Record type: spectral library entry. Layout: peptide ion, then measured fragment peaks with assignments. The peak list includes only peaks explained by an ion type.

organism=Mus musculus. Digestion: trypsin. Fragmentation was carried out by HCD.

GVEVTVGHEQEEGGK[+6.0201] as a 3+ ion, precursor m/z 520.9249
101.071 | 4 (imm Q); 102.055 | 12 (imm E)
110.072 | 19 (imm H); 129.102 | 100 (a2)
135.122 | 16 (y1-H2O); 136.106 | 9 (y1-NH3)
153.133 | 10 (y1); 157.097 | 32 (b2)
167.093 | 4 (GH-CO internal); 173.129 | 22 (VT-CO internal)
183.113 | 12 (VT-H2O internal); 195.088 | 10 (GH internal)
201.123 | 24 (VT internal); 210.155 | 7 (y2)
211.107 | 4 (VE-H2O internal); 229.118 | 7 (VE internal)
239.113 | 3 (HE-CO internal); 267.109 | 4 (HE internal)
267.176 | 10 (y3); 286.140 | 8 (b3)
324.129 | 6 (GHE internal); 396.219 | 4 (y4)
452.187 | 3 (GHEQ internal); 460.214 | 10 (y8++)
488.725 | 14 (y9++); 538.258 | 6 (y10++)
588.784 | 10 (y11++); 636.293 | 3 (y6-NH3)
638.315 | 3 (y12++); 653.319 | 4 (y6)
764.351 | 3 (y7-H2O); 782.363 | 12 (y7)
919.421 | 3 (y8); 976.441 | 17 (y9)
1075.508 | 4 (y10)
ID confidence: near certain, 99%

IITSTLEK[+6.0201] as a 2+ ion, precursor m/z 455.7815
135.122 | 24 (y1-H2O); 136.106 | 6 (y1-NH3)
153.133 | 14 (y1); 187.144 | 9 (IT-CO internal)
189.087 | 5 (TS internal); 199.181 | 100 (a2)
215.139 | 20 (IT internal); 227.175 | 19 (b2)
264.165 | 22 (y2-H2O); 272.124 | 28 (TST-H2O internal)
282.175 | 22 (y2); 290.135 | 17 (TST internal)
395.260 | 16 (y3); 403.218 | 5 (ITST internal)
496.304 | 7 (y4); 583.337 | 12 (y5)
666.382 | 4 (y6-H2O); 684.385 | 63 (y6)
779.455 | 4 (y7-H2O); 797.470 | 16 (y7)
ID confidence: near certain, 99%

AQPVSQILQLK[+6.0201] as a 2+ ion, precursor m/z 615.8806
86.097 | 100 (imm L/I); 101.072 | 13 (imm Q)
135.123 | 17 (y1-H2O); 136.107 | 12 (y1-NH3)
153.133 | 23 (y1); 183.077 | 41 (b2-NH3)
200.103 | 45 (b2); 266.217 | 12 (y2)
284.162 | 5 (PVS internal); 329.183 | 10 (SQI internal)
355.233 | 4 (QIL internal); 376.263 | 3 (y3-H2O)
377.249 | 5 (y3-NH3); 394.276 | 3 (y3)
412.222 | 19 (QPVS internal); 442.267 | 3 (SQIL internal)
507.361 | 10 (y4); 516.329 | 3 (y9++)
525.301 | 12 (PVSQI internal); 620.443 | 11 (y5)
638.388 | 4 (PVSQIL internal); 835.530 | 30 (y7)
934.605 | 4 (y8); 1031.656 | 21 (y9)
ID confidence: near certain, 99%

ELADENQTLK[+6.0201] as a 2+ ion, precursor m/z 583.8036
101.071 | 2 (imm Q); 102.055 | 12 (a1)
135.123 | 16 (y1-H2O); 136.107 | 16 (y1-NH3)
153.133 | 29 (y1); 157.134 | 10 (LA-CO internal)
159.076 | 5 (AD-CO internal); 185.129 | 5 (LA internal)
187.072 | 15 (AD internal); 212.103 | 4 (QT-H2O internal)
215.139 | 100 (a2); 217.082 | 8 (DE-CO internal)
225.123 | 13 (b2-H2O); 226.082 | 6 (EN-H2O internal)
230.114 | 2 (QT internal); 243.109 | 12 (NQ internal)
243.134 | 16 (b2); 244.093 | 4 (EN internal)
245.077 | 8 (DE internal); 266.217 | 8 (y2)
296.160 | 6 (b3-H2O); 316.114 | 4 (ADE internal)
367.265 | 15 (y3); 411.187 | 6 (b4-H2O)
478.296 | 7 (y4-NH3); 495.324 | 4 (y4)
592.344 | 4 (y5-NH3); 609.366 | 17 (y5)
720.399 | 8 (y6-H2O); 738.410 | 18 (y6)
836.410 | 2 (y7-NH3); 853.436 | 25 (y7)
924.472 | 30 (y8)
ID confidence: near certain, 99%

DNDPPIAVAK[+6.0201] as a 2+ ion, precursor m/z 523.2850
135.122 | 29 (y1-H2O); 136.106 | 15 (y1-NH3)
153.133 | 27 (y1); 183.149 | 15 (PI-CO internal)
202.082 | 21 (a2); 206.160 | 7 (y2-H2O)
211.144 | 17 (PI internal); 212.067 | 28 (b2-H2O)
213.051 | 35 (b2-NH3); 224.170 | 23 (y2)
230.077 | 50 (b2); 282.181 | 35 (PIA internal)
302.710 | 12 (y6++); 308.197 | 13 (PPI internal)
323.239 | 13 (y3); 328.077 | 27 (b3-NH3)
345.103 | 13 (b3); 351.236 | 33 (y7++)
379.234 | 37 (PPIA internal); 381.249 | 18 (PIAV internal)
394.276 | 21 (y4); 452.286 | 9 (PIAVA internal)
478.302 | 32 (PPIAV internal); 507.358 | 7 (y5)
549.340 | 20 (PPIAVA internal); 604.412 | 71 (y6)
701.465 | 100 (y7); 816.488 | 8 (y8)
ID confidence: near certain, 99%